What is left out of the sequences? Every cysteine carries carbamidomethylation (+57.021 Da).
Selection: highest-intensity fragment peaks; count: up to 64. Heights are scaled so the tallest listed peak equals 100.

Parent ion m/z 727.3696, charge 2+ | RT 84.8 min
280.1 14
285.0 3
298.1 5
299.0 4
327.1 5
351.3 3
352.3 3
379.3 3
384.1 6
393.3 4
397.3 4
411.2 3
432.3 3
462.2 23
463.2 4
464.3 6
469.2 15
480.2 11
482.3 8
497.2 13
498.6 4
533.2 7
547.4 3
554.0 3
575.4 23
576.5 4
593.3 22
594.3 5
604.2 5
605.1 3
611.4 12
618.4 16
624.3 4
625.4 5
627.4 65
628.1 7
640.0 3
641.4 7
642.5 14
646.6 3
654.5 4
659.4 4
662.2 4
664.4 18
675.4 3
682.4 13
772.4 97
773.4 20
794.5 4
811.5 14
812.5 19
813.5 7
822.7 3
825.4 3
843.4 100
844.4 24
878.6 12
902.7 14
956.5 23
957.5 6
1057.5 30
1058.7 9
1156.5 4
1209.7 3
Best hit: EAPVTIAPAATFHE, 99%
Mods: none
Chemical formula: C66H100N16O21
Precursor mass error: -0.2 ppm
Matched intensity: 66%
Bond coverage: 11 of 13
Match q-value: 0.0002
Source protein: Acetyl-CoA carboxylase (cut6, P78820)
Species: Schizosaccharomyces pombe
Interpreted peaks: 280.1 is b3-H2O+, 285.0 is y2+, 298.1 is b3+, 379.3 is b4-H2O+, 397.3 is b4+, 432.3 is y3+, 480.2 is b5-H2O+, 533.2 is y4+, 593.3 is b6-H2O+, 604.2 is y5+, 611.4 is b6+, 618.4 is y12-H2O++, 627.4 is y12++, 664.4 is b7-H2O+, 675.4 is y6+, 682.4 is b7+, 772.4 is y7+, 773.4 is y7+ M+1, 825.4 is y8-H2O+, 843.4 is y8+, 844.4 is y8+ M+1, 956.5 is y9+, 957.5 is y9+ M+1, 1057.5 is y10+, 1058.7 is y10+ M+1, 1156.5 is y11+

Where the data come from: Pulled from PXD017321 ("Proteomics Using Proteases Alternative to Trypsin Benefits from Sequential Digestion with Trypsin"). Sample source (organism): Schizosaccharomyces pombe OY26. Experimental condition: strain: oy26; material: whole cell lysate; extract: in-gel digest with GluC. Digest: Glu-C. For these measurements the instrument was LTQ Orbitrap Elite and fragmentation was done by CID. Fragment m/z values are accurate only to about 0.5.